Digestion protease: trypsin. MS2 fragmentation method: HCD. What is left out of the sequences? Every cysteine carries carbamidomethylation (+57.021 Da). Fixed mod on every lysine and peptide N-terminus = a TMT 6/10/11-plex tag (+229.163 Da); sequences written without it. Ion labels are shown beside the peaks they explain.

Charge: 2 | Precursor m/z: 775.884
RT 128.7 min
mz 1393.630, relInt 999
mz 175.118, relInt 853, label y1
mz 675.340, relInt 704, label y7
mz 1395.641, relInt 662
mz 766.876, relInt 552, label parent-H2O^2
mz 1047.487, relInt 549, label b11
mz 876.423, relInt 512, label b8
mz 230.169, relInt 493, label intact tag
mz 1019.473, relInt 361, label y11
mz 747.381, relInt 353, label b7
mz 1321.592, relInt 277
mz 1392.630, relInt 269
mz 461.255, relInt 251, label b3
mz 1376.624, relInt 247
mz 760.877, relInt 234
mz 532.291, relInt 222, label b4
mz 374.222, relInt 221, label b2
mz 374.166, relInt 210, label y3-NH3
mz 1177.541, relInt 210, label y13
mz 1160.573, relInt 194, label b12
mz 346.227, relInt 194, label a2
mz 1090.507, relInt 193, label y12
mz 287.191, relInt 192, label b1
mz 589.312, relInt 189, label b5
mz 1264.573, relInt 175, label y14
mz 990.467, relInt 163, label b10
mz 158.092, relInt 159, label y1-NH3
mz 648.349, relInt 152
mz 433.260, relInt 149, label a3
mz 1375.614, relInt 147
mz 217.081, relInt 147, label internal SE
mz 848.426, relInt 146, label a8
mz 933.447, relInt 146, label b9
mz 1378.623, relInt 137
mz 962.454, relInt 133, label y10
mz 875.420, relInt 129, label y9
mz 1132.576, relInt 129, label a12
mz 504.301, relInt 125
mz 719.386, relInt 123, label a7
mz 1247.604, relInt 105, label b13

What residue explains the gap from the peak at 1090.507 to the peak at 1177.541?
For a gap of 87.034, the match is serine (S), with residue mass 87.032.

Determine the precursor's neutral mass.
1549.753 Da, calculated as (m/z − 1.00728) × 2.

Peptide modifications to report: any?
The answer is no.

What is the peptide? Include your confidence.
GSSAGSAEGGGLSER - firm

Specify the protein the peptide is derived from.
SAM domain-containing protein (CHLRE_01g004550v5, A0A2K3E531), residues 1197 to 1211.

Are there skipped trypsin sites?
There are none.

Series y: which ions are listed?
y1, y7, y9, y10, y11, y12, y13 and y14.